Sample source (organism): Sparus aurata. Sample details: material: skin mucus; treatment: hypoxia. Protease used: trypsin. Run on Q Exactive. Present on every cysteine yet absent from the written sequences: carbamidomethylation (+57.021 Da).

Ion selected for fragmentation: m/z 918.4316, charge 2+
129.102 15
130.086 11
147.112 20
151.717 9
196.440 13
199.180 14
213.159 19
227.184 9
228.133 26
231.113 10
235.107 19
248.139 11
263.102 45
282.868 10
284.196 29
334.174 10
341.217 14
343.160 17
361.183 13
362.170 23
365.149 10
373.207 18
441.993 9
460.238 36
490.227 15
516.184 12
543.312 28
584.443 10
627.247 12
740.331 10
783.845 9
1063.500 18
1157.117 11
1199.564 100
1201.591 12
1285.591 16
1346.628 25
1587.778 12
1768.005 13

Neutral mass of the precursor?
1834.849 Da [(m/z − 1.00728) × 2].

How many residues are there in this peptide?
The peptide has 15 residues.

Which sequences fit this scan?
FDVQFPDNNWISPEK, near certain, 99%

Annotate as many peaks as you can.
129.102 [y1-H2O] | 130.086 [y1-NH3] | 147.112 [y1] | 228.133 [int. VQ] | 235.107 [a2] | 263.102 [b2] | 334.174 [a3] | 343.160 [int. DVQ] | 362.170 [b3] | 373.207 [y3] | 460.238 [y4] | 490.227 [b4] | 627.247 [int. PDNNW] | 740.331 [int. PDNNWI] | 1199.564 [y10] | 1346.628 [y11]